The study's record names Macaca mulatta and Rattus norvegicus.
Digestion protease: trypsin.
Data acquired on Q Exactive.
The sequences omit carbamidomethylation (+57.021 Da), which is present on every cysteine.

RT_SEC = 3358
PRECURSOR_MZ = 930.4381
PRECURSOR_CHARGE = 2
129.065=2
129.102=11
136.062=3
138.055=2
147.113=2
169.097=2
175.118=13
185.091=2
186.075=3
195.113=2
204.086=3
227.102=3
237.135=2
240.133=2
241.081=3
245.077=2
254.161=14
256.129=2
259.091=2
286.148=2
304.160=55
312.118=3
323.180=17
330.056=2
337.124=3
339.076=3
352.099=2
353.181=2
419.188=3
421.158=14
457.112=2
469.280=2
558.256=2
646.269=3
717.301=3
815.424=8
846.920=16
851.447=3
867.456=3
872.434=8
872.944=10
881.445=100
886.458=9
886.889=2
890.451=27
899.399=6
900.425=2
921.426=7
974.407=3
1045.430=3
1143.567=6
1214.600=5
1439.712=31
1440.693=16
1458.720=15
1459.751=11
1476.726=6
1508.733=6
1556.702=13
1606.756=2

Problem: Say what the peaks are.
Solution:
AP internal 169.097
y1 175.118
b2-17 237.135
DE internal 245.077
b2 254.161
y2-18 286.148
y2 304.160
b3-98 323.180
y3 419.188
b3 421.158
b5 646.269
b6 717.301
y7 815.424
parent-98^2+ 881.445
y8 886.458
parent-18^2+ 921.426
b8 974.407
y10 1143.567
y11 1214.600
y13 1439.712
b14-98 1458.720
y14-98 1508.733
b14 1556.702

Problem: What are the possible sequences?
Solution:
- PRS[Phospho]PQAQEAPVSIDER, probability 0.99

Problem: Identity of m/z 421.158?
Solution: The signal at m/z 421.158 corresponds to b3, namely the first 3 residues (PRS), charge 1+.